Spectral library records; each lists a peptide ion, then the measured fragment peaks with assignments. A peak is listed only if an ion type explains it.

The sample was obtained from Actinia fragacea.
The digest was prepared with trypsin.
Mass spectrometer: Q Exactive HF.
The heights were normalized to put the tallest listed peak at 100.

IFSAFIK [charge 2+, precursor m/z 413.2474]
120.081 100 imm(F)
129.102 10 y1-18
130.086 6 y1-17
147.112 20 y1
159.076 3 int(SA)
207.112 2 int(FS-28)
217.096 3 int(FS-18)
219.112 2 int(AF)
233.164 58 a2
235.107 3 int(FS)
242.186 3 y2-18
260.196 27 y2
261.159 11 b2
288.133 12 int(FSA-18)
306.144 58 int(FSA)
391.233 3 a4
401.217 3 b4-18
407.264 14 y3
419.227 9 b4
453.211 12 int(FSAF)
478.301 7 y4
548.285 2 b5-18
565.332 66 y5
694.390 7 y6-18
712.399 56 y6
Confidence: secure

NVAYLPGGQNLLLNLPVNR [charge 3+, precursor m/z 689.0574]
136.075 11 imm(Y)
175.118 10 y1
186.123 68 a2
200.139 8 int(NL-28)
214.118 62 b2
228.133 13 int(NL)
235.107 12 int(AY)
285.155 59 b3
340.160 17 int(PGGQ)
341.217 6 int(NLL)
448.217 28 b4
454.203 20 int(PGGQN)
468.254 11 y4-17
485.281 100 y4
533.306 6 a5
561.300 13 b5
567.286 30 int(PGGQNL)
598.364 24 y5
695.380 5 y6-17
712.406 67 y6
744.416 7 y14-17^2
752.929 22 y14^2
808.464 6 y7-17
825.490 68 y7
938.574 43 y8
1014.495 10 b10
1051.658 7 y9
1127.581 6 b11
1165.698 8 y10
Confidence: secure

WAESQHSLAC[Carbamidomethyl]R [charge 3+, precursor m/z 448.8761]
101.071 17 imm(Q)
102.055 18 imm(E)
110.071 87 imm(H)
159.091 100 imm(W)
173.092 20 int(AE-28)
175.118 52 y1
201.086 23 int(AE)
363.177 16 y6-18^2
372.183 32 y6^2
406.185 31 y3
479.728 26 y8^2
519.268 31 y4
535.245 30 y9-18^2
544.248 15 y9^2
579.767 33 y10^2
606.301 92 y5
743.359 49 y6
Confidence: secure